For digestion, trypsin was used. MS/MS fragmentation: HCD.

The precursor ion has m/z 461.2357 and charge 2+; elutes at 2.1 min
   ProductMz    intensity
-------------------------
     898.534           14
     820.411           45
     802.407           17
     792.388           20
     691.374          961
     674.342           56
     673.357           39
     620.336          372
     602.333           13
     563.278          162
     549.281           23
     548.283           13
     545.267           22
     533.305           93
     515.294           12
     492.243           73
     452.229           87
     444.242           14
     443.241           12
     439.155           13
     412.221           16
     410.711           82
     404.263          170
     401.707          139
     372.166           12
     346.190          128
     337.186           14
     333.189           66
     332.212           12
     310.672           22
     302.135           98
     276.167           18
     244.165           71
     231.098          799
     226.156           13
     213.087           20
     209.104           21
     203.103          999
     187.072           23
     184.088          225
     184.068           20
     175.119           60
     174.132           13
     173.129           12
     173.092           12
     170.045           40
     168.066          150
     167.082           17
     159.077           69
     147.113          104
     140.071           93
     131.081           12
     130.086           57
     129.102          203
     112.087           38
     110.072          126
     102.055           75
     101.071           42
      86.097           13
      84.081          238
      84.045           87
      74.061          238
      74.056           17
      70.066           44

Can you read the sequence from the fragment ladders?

Since the precursor at m/z 461.2357 has charge 2+, its neutral mass is 920.457 Da.

Reading the y ions from the C-terminus, with water plus a proton (19.018) as the start:
y1 147.113: +128.095 = K
y3 404.263: +257.150 = perhaps E + K, or R + T (order unknown)
y4 533.305: +129.042 = E
y5 620.336: +87.031 = S
y6 691.374: +71.038 = A
y7 820.411: +129.037 = E
Mass difference, last y ion to MH+: 101.05 = T

For the b series, read from the N-terminus and start from a proton (1.007):
b2 231.098: +230.091 = perhaps E + T, or M + V (order unknown)
b3 302.135: +71.037 = A

The steps fix TEASE[257.150 Da]K, where a mass stands for residues that they leave open.

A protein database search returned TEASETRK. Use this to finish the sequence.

257.150: TR, 257.149 by calculation
Total: 920.456 Da calculated, 920.457 Da from the precursor.

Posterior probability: 99%
Peak identities: 147.113 is y1+; 404.263 is y3+; 533.305 is y4+; 620.336 is y5+; 310.672 is y5++; 691.374 is y6+; 346.190 is y6++; 820.411 is y7+; 410.711 is y7++; 231.098 is b2+; 302.135 is b3+; 129.102 is y1-H2O+; 130.086 is y1-NH3+; 515.294 is y4-H2O+; 673.357 is y6-H2O+; 674.342 is y6-NH3+; 337.186 is y6-H2O++; 802.407 is y7-H2O+; 401.707 is y7-H2O++; 213.087 is b2-H2O+; 74.061 is a1+; 203.103 is a2+; 452.229 is prec-H2O++; 131.081 is internal-AS-CO; 159.077 is internal-AS; 84.045 is immonium E-H2O; 84.081 is immonium K-NH3; 102.055 is immonium E; 112.087 is immonium R-NH3